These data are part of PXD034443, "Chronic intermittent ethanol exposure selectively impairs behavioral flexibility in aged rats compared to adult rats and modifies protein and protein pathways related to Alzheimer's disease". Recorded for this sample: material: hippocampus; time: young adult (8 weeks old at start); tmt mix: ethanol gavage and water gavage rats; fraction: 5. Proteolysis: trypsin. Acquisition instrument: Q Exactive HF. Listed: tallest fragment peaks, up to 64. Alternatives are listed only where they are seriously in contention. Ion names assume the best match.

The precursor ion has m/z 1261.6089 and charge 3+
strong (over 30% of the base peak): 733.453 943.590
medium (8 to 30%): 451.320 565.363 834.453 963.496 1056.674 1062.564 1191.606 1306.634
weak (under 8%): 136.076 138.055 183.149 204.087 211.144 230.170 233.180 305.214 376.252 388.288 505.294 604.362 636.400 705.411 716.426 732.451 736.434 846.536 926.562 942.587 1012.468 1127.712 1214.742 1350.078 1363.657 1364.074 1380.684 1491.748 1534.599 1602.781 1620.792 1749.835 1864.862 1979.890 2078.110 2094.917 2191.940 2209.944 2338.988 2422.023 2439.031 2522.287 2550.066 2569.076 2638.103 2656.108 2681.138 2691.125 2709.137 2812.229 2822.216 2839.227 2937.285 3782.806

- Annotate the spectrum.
  * 183.149 = int LP-CO
* 211.144 = int LP
* 305.214 = intact tag
* 451.320 = y1
* 565.363 = y2
* 636.400 = y3
* 716.426 = y4-NH3
* 733.453 = y4
* 846.536 = y5
* 926.562 = y6-NH3
* 943.590 = y6
* 1056.674 = y7
* 1127.712 = y8
* 1214.742 = y9
* 1364.074 = b22 2+
* 1491.748 = b11
* 1602.781 = b12-H2O
* 1620.792 = b12
* 1749.835 = b13
* 1864.862 = b14
* 1979.890 = b15
* 2094.917 = b16
* 2191.940 = b17-H2O
* 2209.944 = b17
* 2338.988 = b18
* 2422.023 = b19-H2O
* 2569.076 = b20
* 2638.103 = b21-H2O
* 2656.108 = b21
* 2709.137 = b22-H2O
* 2822.216 = b23-H2O
* 2937.285 = b24
* 3782.806 = precursor

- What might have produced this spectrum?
  AEVTEEVEDGK[TMTpro]EEDDDDETESALPIPANK[TMTpro] (prob. 0.99)

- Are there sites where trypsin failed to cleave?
  1; cleavage was missed after K11.

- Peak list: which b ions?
  b11, b12, b13, b14, b15, b16, b17, b18, b20, b21, b22 and b24.

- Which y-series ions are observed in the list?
  y1, y2, y3, y4, y5, y6, y7, y8 and y9.

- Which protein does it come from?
  STE20-like serine/threonine-protein kinase (Slk, O08815), residues 309 to 337.